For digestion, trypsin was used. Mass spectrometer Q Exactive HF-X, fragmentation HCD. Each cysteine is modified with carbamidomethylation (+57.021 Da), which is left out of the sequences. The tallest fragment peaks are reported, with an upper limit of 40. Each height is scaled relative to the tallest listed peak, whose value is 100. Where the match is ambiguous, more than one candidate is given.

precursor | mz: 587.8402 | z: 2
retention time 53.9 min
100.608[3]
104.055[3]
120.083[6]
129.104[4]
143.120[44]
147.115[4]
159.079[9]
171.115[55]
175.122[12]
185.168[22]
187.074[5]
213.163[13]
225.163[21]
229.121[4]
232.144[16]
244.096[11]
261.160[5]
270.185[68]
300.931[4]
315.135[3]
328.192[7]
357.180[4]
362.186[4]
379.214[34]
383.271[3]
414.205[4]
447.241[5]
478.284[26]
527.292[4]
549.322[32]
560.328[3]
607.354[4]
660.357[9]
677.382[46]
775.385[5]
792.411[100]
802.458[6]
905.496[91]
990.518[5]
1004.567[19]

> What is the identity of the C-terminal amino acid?
R, arginine.

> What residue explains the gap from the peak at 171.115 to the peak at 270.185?
With a residue mass of 99.068, valine (V) matches the gap of 99.070.

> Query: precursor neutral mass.
1173.666 Da, from (m/z − 1.00728) × 2.

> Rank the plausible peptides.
{"GLVLDQAVFGR": "99%"}

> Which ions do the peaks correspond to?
{"y1+": 175.122, "y2+": 232.144, "y3+": 379.214, "y4+": 478.284, "y5+": 549.322, "y6+": 677.382, "y7+": 792.411, "y8+": 905.496, "y9+": 1004.567, "b2+": 171.115, "b3+": 270.185, "b4+": 383.271, "y3-NH3+": 362.186, "y6-NH3+": 660.357, "y7-NH3+": 775.385, "a2+": 143.120, "internal LV-CO": 185.168, "internal LV": 213.163, "internal LD": 229.121, "internal DQA": 315.135, "internal VLD": 328.192, "internal LDQ": 357.180, "internal DQAV": 414.205, "Imm-F": 120.083}
Looks chimeric with: DAGMELLWNK (2+), giving y1+ 147.115, b2+ 187.074, b3+ 244.096, y2+ 261.160, y3+ 447.241, y4+ 560.328, y6+ 802.458, y8+ 990.518